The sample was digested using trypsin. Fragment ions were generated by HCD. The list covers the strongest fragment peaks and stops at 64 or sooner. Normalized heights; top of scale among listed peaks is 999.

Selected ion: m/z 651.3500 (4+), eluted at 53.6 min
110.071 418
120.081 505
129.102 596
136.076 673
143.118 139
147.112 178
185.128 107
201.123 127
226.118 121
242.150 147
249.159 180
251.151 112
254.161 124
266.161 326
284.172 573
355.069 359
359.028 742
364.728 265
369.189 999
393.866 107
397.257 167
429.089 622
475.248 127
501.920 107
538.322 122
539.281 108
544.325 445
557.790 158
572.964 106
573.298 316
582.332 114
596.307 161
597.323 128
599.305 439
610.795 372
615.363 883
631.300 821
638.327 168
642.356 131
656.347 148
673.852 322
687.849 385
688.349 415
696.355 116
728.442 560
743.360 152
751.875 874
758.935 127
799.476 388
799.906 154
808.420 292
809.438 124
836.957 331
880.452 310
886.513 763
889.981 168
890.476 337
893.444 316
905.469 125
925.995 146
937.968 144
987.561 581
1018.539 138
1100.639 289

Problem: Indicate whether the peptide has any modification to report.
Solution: Yes, this peptide has oxidation on M11.

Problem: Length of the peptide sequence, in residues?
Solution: Length: 23 residues.

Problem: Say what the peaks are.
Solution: H immonium (110.071) | F immonium (120.081) | y1-H2O (129.102) | y1 (147.112) | internal AI (185.128) | internal LQ (242.150) | internal LH (251.151) | b2 (254.161) | y2-H2O (266.161) | y2 (284.172) | y6^2 (364.728) | b3 (369.189) | y3 (397.257) | b9-H2O^2 (475.248) | b14^3 (539.281) | y4 (544.325) | b10^2 (557.790) | b15^3 (572.964) | y5 (615.363) | b11^2 (631.300) | b6 (638.327) | b12^2 (687.849) | b12^2 isotope (688.349) | y6 (728.442) | b13-NH3^2 (743.360) | b13^2 (751.875) | y7 (799.476) | b14-NH3^2 (799.906) | b14^2 (808.420) | y14-H2O^2 (809.438) | b8 (880.452) | y8 (886.513) | b16-H2O^2 (893.444) | y16^2 (925.995) | b17^2 (937.968) | y9 (987.561) | y10 (1100.639)

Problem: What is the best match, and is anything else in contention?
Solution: RPDPATNKSFM(ox)LQLTSAIAFLHK
Confidence in the match: 99%

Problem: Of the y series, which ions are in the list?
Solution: y1, y2, y3, y4, y5, y6, y7, y8, y9, y10 and y16.

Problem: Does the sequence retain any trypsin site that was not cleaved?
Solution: 1 missed: after K8.